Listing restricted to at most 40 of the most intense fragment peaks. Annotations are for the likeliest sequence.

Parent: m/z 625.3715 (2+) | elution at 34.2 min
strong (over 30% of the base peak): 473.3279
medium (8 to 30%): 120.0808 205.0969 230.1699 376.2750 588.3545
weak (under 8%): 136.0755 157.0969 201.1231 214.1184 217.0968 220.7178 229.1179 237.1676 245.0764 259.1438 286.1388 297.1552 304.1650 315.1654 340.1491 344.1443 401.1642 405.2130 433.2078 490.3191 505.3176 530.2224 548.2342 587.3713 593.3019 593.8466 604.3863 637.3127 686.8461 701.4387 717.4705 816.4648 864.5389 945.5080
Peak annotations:
| m/z | ion |
|---|---|
| 376.28 | y1 |
| 230.17 | intact tag |
| 120.08 | immonium F |
| 505.32 | y2 |
| 604.39 | y3 |
| 717.47 | y4 |
| 864.54 | y5 |
| 297.16 | b3-H2O |
| 214.12 | b2 |
| 315.17 | b3 |
Possible peptides:
1) VNTAFLVEK[+229.1629] 99%
Modified residues: a TMT 6/10/11-plex tag on K9; Molecular formula: C55[13C]4H97N12[15N]O16; Calculated mass: 1248.7281 Da; Precursor mass error: +0.3 ppm; Explained intensity: 22%; Cleavages seen: 7 of 8; Measured neutral mass: 1248.728 Da; Order not shown by the fragments: V1-N2

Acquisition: The sample comes from Oceanidesulfovibrio marinus. Experimental condition: run type: fraction series; strain: CS1; material: cells. Enzyme: trypsin. Instrument: Q Exactive Plus; fragmentation: HCD.